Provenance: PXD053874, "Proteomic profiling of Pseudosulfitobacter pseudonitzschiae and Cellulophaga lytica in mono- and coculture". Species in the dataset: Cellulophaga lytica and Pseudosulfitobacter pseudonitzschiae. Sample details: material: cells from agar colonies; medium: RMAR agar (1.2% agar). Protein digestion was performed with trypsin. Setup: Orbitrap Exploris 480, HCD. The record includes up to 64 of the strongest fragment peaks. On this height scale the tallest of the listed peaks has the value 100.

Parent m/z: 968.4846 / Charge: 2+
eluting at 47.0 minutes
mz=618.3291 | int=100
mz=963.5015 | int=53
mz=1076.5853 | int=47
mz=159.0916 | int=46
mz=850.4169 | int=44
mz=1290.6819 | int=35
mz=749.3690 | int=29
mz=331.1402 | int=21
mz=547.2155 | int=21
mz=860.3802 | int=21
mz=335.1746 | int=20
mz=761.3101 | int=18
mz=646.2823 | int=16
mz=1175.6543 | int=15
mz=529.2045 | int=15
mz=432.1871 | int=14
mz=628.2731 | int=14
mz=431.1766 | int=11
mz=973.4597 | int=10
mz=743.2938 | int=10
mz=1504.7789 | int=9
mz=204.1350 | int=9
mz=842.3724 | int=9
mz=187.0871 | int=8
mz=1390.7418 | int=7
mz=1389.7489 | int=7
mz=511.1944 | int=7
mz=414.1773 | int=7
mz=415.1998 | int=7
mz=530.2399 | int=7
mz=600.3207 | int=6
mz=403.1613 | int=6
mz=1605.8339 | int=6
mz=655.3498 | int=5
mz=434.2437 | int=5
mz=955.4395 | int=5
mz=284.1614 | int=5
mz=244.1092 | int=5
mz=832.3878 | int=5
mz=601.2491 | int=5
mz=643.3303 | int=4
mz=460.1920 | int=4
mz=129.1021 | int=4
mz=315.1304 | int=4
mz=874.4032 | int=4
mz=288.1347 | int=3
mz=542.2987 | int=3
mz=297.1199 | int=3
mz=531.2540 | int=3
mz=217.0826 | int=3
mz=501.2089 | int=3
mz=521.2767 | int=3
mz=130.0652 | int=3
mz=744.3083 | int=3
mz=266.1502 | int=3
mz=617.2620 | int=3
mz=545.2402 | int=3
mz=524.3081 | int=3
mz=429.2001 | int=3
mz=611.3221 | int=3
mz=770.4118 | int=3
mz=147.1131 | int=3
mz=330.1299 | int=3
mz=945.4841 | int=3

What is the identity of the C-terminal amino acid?
That is lysine (K).

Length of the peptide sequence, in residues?
18 residues.

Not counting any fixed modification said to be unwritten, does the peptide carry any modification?
Nope.

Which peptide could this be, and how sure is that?
SGWTDVDVIITMPSVMGK
How sure: 99%

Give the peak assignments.
y(6) at 618.3291 | y(9) at 963.5015 | y(10) at 1076.5853 | imm W at 159.0916 | y(8) at 850.4169 | y(12) at 1290.6819 | y(7) at 749.3690 | b(3) at 331.1402 | b(5) at 547.2155 | b(8) at 860.3802 | y(3) at 335.1746 | b(7) at 761.3101 | b(6) at 646.2823 | y(11) at 1175.6543 | b(5)-H2O at 529.2045 | b(4) at 432.1871 | b(6)-H2O at 628.2731 | int TDVD at 431.1766 | b(9) at 973.4597 | b(7)-H2O at 743.2938 | y(14) at 1504.7789 | y(2) at 204.1350 | b(8)-H2O at 842.3724 | y(13) 13C at 1390.7418 | y(13) at 1389.7489 | b(4)-H2O at 414.1773 | int MPSV at 415.1998 | y(6)-H2O at 600.3207 | int WTD at 403.1613 | y(15) at 1605.8339 | y(4) at 434.2437 | int PSV at 284.1614 | int GW at 244.1092 | a(8) at 832.3878 | y(1)-H2O at 129.1021 | int WT at 288.1347 | int TD at 217.0826 | y(5) at 521.2767 | int PSV-H2O at 266.1502 | int DVDV at 429.2001 | y(1) at 147.1131 | int DVD at 330.1299 | y(9)-H2O at 945.4841

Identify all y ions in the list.
y1, y2, y3, y4, y5, y6, y7, y8, y9, y10, y11, y12, y13, y14 and y15.